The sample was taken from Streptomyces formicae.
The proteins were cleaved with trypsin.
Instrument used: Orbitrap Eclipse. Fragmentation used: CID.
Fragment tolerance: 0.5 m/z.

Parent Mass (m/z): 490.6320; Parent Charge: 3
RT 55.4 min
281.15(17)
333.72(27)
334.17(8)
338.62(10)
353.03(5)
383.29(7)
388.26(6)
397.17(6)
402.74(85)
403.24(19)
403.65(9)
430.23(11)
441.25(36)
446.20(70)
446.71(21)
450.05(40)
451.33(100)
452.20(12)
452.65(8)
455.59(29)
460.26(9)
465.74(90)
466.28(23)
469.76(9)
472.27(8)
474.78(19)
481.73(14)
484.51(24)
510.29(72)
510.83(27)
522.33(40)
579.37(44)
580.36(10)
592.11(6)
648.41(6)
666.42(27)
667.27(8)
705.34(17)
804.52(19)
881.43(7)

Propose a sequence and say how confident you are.
(tmtpro)-SAELVSGAK(tmtpro)
Confidence: 99%

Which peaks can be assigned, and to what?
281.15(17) ?
333.72(27) y4(2+)
334.17(8) ?
338.62(10) ?
353.03(5) ?
383.29(7) y5(2+)
388.26(6) ?
397.17(6) ?
402.74(85) b5(2+)
403.24(19) ?
403.65(9) ?
430.23(11) ?
441.25(36) ?
446.20(70) b6(2+)
446.71(21) ?
450.05(40) ?
451.33(100) y1
452.20(12) y1+i
452.65(8) ?
455.59(29) ?
460.26(9) ?
465.74(90) b7-H2O(2+)
466.28(23) ?
469.76(9) ?
472.27(8) ?
474.78(19) b7(2+)
481.73(14) ?
484.51(24) ?
510.29(72) b8(2+)
510.83(27) ?
522.33(40) y2
579.37(44) y3
580.36(10) y3+i
592.11(6) ?
648.41(6) y4-H2O
666.42(27) y4
667.27(8) y4+i
705.34(17) b4
804.52(19) b5
881.43(7) ?

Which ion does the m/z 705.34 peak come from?
The peak at m/z 705.34 is the ion b4, which here means the first 4 residues (SAEL), charge 1+.

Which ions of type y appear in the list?
y1, y2, y3, y4 and y5.

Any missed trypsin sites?
It has none.

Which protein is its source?
Putative ABC transporter solute-binding protein (KY5_0887c, A0A291Q342), residues 361 to 369.